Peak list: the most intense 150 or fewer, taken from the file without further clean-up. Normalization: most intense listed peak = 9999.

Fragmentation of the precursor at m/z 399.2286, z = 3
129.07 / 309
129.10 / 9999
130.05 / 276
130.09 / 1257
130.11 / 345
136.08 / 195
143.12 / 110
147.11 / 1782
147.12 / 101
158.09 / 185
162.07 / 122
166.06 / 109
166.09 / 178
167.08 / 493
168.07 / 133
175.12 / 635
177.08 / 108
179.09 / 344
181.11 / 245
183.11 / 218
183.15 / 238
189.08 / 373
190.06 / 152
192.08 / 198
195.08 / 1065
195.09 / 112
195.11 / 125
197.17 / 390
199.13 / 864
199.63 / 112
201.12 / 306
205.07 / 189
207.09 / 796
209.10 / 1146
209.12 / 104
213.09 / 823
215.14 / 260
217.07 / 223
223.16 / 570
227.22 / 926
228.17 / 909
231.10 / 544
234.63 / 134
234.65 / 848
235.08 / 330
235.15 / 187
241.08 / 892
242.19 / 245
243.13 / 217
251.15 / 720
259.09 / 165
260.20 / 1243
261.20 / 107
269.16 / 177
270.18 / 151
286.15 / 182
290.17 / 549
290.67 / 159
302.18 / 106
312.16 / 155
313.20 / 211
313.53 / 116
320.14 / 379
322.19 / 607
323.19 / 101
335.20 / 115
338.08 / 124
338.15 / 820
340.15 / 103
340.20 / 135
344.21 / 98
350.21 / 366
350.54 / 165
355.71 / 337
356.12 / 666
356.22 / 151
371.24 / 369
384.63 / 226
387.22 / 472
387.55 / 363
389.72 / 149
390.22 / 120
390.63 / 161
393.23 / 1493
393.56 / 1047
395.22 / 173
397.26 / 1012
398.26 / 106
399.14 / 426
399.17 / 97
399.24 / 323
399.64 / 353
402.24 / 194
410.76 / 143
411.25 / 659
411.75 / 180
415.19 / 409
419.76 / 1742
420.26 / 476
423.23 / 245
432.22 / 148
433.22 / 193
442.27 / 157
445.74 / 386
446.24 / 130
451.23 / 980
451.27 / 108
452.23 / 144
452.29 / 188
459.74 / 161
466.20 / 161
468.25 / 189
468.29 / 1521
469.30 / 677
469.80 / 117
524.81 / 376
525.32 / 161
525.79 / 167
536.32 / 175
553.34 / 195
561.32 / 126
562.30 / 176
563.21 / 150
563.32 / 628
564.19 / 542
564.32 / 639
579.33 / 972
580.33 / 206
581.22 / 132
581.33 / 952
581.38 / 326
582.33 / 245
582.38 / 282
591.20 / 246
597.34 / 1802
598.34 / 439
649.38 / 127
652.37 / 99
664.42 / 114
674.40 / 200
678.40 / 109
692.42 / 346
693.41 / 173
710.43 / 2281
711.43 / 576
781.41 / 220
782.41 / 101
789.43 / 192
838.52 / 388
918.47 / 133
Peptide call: EEVKLEAHIK
Match probability: 99%
Modified residues: none
Elemental formula: C53H90N14O17
Monoisotopic mass: 1194.6608 Da
Error: +2.6 ppm
Bonds covered: 9 of 9
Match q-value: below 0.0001
Identified fragments: y1-H2O 129.10, y1-NH3 130.09, y1-H2O 13C 130.11, y1 147.11, y3++ 199.13, y3++ 13C 199.63, a2 231.10, b4-H2O++ 234.63, y4++ 234.65, y4++ 13C 235.15, b2-H2O 241.08, y2-H2O 242.19, b2 259.09, y2 260.20, y2 13C 261.20, y5-H2O++ 290.17, y5-H2O++ 13C 290.67, y8+++ 313.20, y8+++ 13C 313.53, int EAH-H2O 320.14, int AHI 322.19, int AHI 13C 323.19, int EAH 338.15, b3-H2O 340.15, y6++ 355.71, y9+++ 356.22, parent-H2O+++ 393.23, parent-H2O+++ 13C 393.56, y3 397.26, y3 13C 398.26, y7-H2O++ 410.76, y7-NH3++ 411.25, y7-NH3++ 13C 411.75, y7++ 419.76, y7++ 13C 420.26, int KLEA 442.27, int LEAH 451.23, y4-NH3 451.27, int LEAH 13C 452.23, b8-H2O++ 459.74, b4-H2O 468.25, y4 468.29, y4 13C 469.30, y9-H2O++ 524.81, y9-H2O++ 13C 525.32, y5-H2O 579.33, y5-H2O 13C 580.33, b5-H2O 581.33, b5-H2O 13C 582.33, y5 597.34, parent++ 598.34, y6-H2O 692.42, y6 710.43, y6 13C 711.43, b7-H2O 781.41, b7-H2O 13C 782.41, y7 838.52, b8-H2O 918.47

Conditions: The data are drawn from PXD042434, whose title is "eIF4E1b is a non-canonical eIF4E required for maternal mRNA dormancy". Sampled organism(s): Danio rerio. The proteins had been digested by trypsin. Fragmented using HCD.